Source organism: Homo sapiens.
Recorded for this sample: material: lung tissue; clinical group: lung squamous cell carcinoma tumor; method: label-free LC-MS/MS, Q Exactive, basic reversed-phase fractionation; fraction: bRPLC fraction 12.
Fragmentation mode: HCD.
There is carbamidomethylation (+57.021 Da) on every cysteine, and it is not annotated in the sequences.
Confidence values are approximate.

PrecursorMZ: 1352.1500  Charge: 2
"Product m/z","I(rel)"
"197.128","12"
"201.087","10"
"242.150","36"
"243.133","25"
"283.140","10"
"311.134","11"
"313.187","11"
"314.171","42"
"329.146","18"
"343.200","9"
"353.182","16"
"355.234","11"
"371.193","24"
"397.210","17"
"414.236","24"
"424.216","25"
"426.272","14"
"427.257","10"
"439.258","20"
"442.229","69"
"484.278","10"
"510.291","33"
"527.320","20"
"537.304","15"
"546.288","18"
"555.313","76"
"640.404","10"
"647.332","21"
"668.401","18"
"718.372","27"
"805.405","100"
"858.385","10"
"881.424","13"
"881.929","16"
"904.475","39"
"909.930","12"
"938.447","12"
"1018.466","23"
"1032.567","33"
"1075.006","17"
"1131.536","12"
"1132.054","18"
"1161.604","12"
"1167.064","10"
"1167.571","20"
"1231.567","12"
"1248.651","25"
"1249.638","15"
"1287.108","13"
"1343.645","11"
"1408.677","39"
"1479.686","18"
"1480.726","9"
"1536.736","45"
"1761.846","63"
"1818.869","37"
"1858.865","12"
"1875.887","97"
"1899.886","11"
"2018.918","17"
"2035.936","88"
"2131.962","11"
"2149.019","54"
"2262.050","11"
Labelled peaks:
EA internal: 201.087
b3+: 242.150
y2-H2O+: 243.133
GPQ internal: 283.140
ALE internal: 314.171
a4+: 343.200
b4-H2O+: 353.182
b4+: 371.193
a5+: 414.236
b5-H2O+: 424.216
LEAL internal: 427.257
b5+: 442.229
a6+: 527.320
b6-H2O+: 537.304
y4+: 546.288
b6+: 555.313
a7+: 640.404
y5+: 647.332
b7+: 668.401
y6+: 718.372
y7+: 805.405
y16++: 881.424
y16++ isotope: 881.929
y8+: 904.475
y17++: 909.930
y18++: 938.447
y19++: 1018.466
y9+: 1032.567
y20++: 1075.006
y21++: 1131.536
y10+: 1161.604
y22++: 1167.064
b12+: 1167.571
y23++: 1231.567
y11+: 1248.651
precursor-NH3++: 1343.645
y12+: 1408.677
y13+: 1479.686
y14+: 1536.736
y16+: 1761.846
y17+: 1818.869
y18-NH3+: 1858.865
y18+: 1875.887
y19-NH3+: 2018.918
y19+: 2035.936
y20-NH3+: 2131.962
y20+: 2149.019
y21+: 2262.050
Top candidate: GALEALLCGGPQGACSEKVSATREEL (strong, 90%)
Modified residues: only the fixed ones | Error: -5.5 ppm | Intensity explained: 85% | Cleavages seen: 19 of 25 | Source protein: Marginal zone B- and B1-cell-specific protein (MZB1, Q8WU39) | Organism: Homo sapiens | Neutral mass: 2702.285 Da | Stretches of unproven order: G1-L3, P11-Q12, R23-L26